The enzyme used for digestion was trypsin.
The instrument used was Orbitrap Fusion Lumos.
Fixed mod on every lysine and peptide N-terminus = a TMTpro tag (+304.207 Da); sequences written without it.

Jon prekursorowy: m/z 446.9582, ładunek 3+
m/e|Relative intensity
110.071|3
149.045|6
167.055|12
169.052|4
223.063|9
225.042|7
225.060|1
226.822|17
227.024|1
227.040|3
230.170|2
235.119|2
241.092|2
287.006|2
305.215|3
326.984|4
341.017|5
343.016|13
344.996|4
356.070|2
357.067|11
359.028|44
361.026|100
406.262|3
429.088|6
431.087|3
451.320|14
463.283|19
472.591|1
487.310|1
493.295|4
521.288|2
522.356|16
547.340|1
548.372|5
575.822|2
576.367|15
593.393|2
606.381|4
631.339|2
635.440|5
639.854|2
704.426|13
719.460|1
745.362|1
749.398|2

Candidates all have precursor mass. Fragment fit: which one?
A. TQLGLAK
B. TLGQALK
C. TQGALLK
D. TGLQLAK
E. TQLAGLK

D fits best.

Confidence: 95%
Annotated peaks:
- y1 +K, 451.320
- y2 +A, 522.356
- y3 +L, 635.440
- b1 +T, 406.262
- b2 +G, 463.283
- b3 +L, 576.367
- b4 +Q, 704.426
- a3, 548.372
- cleaved tag, 305.215